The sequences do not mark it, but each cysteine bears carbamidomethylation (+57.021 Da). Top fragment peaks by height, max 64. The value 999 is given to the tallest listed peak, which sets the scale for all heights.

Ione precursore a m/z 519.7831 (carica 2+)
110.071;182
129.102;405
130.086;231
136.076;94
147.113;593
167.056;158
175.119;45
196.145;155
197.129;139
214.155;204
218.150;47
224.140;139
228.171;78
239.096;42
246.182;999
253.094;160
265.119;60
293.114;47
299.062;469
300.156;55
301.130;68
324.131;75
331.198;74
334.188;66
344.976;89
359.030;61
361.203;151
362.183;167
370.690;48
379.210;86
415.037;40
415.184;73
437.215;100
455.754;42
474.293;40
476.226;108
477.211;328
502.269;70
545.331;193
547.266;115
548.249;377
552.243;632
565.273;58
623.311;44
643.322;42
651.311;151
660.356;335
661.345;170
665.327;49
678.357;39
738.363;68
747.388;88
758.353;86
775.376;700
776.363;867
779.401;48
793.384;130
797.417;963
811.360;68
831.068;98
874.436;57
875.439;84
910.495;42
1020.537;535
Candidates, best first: {"QLHDALDVK": "very strong"}
Modified residues: none | Elemental formula: C45H75N13O15 | Share of listed intensity explained: 66% | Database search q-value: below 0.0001 | Residues the ladder does not order: none
Interpreted peaks: H immonium at 110.071, y1-H2O at 129.102, y1-NH3 at 130.086, y1 at 147.113, a2 at 214.155, b2-H2O at 224.140, y2-H2O at 228.171, y2 at 246.182, internal HD at 253.094, internal DAL at 300.156, internal HDA at 324.131, b3-NH3 at 362.183, b3 at 379.210, internal DALD at 415.184, internal LHDA at 437.215, y8++ at 455.754, y4 at 474.293, b4-H2O at 476.226, b4-NH3 at 477.211, y5 at 545.331, b5-H2O at 547.266, b5-NH3 at 548.249, b5 at 565.273, y6 at 660.356, b6 at 678.357, b7-H2O at 775.376, b7-NH3 at 776.363, y7-H2O at 779.401, b7 at 793.384, y7 at 797.417, b8-H2O at 874.436, y8 at 910.495

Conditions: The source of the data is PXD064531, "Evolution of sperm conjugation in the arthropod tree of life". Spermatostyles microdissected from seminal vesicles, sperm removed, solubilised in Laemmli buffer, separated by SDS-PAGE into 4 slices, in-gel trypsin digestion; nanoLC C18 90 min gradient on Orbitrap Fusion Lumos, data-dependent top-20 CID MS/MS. The peptides come from proteins digested with trypsin. The instrument was Orbitrap Fusion Lumos.